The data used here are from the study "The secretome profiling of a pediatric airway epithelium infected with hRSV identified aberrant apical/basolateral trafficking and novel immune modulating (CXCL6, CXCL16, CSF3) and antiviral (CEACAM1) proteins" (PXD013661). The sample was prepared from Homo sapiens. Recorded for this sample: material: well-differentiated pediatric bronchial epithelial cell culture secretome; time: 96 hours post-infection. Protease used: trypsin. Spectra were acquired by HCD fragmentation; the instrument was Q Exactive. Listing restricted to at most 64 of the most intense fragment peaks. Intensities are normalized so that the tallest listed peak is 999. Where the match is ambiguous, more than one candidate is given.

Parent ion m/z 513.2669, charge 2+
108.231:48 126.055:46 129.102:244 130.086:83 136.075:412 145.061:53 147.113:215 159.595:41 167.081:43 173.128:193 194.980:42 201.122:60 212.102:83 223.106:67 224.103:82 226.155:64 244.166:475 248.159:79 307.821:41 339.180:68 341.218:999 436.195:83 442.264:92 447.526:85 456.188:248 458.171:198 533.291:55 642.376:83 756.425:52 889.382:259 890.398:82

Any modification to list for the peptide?
Modifications to report: none.

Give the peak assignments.
y(1) +K at 147.113, y(2) +P at 244.166, y(3) +P at 341.218, y(4) +T at 442.264, y(6) +SL at 642.376, y(7) +N at 756.425, y(1)-H2O at 129.102, y(1)-NH3 at 130.086, y(2)-H2O at 226.155, a(2) at 145.061, internal SL-CO at 173.128, internal SL at 201.122, internal PN at 212.102

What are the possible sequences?
DGPNSLTPPK (99%)

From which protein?
Potassium-transporting ATPase alpha chain 2 (ATP12A, P54707), residues 90 to 99.

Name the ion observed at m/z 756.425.
The ion at m/z 756.425 is y(7), corresponding to the last 7 residues (NSLTPPK), charge 1+.

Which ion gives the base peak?
The peak at m/z 341.218 is y(3): the last 3 residues (PPK), charge 1+.

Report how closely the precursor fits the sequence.
Since the calculated m/z is 513.2667, the error works out to +0.3 ppm.